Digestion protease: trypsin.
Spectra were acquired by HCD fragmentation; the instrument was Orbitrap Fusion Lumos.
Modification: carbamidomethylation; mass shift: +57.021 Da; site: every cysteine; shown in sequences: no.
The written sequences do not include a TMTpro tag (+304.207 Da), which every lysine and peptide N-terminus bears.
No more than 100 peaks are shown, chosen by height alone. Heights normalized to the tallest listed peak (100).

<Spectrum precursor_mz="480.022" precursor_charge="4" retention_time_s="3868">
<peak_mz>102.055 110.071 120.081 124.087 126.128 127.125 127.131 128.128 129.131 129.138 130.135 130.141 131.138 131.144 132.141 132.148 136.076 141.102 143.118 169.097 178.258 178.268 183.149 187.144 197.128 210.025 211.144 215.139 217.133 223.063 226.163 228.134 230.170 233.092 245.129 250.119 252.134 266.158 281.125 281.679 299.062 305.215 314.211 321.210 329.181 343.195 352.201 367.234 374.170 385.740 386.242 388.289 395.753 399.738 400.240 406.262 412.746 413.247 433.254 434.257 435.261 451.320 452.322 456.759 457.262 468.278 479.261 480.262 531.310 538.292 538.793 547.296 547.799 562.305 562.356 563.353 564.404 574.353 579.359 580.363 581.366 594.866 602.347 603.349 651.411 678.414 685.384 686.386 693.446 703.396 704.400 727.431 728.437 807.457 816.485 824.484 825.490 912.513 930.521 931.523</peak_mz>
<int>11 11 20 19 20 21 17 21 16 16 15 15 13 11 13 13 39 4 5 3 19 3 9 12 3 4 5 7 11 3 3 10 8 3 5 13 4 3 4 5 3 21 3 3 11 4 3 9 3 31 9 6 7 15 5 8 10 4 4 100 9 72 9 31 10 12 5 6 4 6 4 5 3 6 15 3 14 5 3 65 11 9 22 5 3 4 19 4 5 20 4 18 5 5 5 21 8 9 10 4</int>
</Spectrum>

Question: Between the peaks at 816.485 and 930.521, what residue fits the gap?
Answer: For a gap of 114.036, the match is asparagine (N), with residue mass 114.043.

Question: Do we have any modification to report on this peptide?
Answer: No, none to report.

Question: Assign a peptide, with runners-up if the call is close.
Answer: EPATINYPFEK - 0.99

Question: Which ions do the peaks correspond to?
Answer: [(451.32, "y1"), (226.16, "y1++"), (580.36, "y2"), (727.43, "y3"), (824.48, "y4"), (412.75, "y4++"), (434.26, "b1"), (531.31, "b2"), (602.35, "b3"), (703.40, "b4"), (816.49, "b5"), (930.52, "b6"), (562.36, "y2-H2O"), (281.68, "y2-H2O++"), (807.46, "y4-NH3"), (685.38, "b4-H2O"), (912.51, "b6-H2O"), (406.26, "a1"), (574.35, "a3"), (141.10, "internal PA-CO"), (169.10, "internal PA"), (187.14, "internal TI-CO"), (197.13, "internal TI-H2O"), (215.14, "internal TI"), (217.13, "internal PF-CO"), (228.13, "internal IN"), (245.13, "internal PF"), (329.18, "internal TIN"), (374.17, "internal PFE"), (102.06, "imm E"), (120.08, "imm F"), (136.08, "imm Y"), (305.22, "cleaved tag"), (126.13, "tag reporter"), (127.13, "tag reporter"), (127.13, "tag reporter"), (128.13, "tag reporter"), (129.13, "tag reporter"), (129.14, "tag reporter"), (130.14, "tag reporter"), (130.14, "tag reporter"), (131.14, "tag reporter"), (131.14, "tag reporter"), (132.14, "tag reporter"), (132.15, "tag reporter"), (413.25, "y4++ M+1"), (435.26, "b1 M+1"), (452.32, "y1 M+1"), (581.37, "y2 M+1"), (603.35, "b3 M+1"), (686.39, "b4-H2O M+1"), (704.40, "b4 M+1"), (728.44, "y3 M+1"), (825.49, "y4 M+1"), (931.52, "b6 M+1")]

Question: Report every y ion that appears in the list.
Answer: y1, y2, y3 and y4.